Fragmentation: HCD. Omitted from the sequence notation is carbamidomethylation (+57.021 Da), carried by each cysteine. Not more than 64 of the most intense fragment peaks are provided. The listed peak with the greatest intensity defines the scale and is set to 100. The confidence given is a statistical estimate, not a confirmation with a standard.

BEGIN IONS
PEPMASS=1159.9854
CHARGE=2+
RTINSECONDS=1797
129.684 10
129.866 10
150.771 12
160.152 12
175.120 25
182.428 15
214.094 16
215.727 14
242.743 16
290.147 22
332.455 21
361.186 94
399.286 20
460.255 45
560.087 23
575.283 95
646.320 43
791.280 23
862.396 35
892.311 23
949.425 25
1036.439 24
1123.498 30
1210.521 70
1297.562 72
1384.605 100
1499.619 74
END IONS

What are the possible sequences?
LAENDNYDSSSSSSSEADVADR
Estimated confidence: 0.99
Lower-ranked matches: none

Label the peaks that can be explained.
175.120 = y1, 290.147 = y2, 361.186 = y3, 460.255 = y4, 575.283 = y5, 646.320 = y6, 862.396 = y8, 949.425 = y9, 1123.498 = y11, 1210.521 = y12, 1297.562 = y13, 1384.605 = y14, 1499.619 = y15

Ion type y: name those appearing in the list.
y1, y2, y3, y4, y5, y6, y8, y9, y11, y12, y13, y14 and y15.

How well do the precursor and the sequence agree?
The mass error is +6.2 ppm, as the calculated m/z is 1159.9782.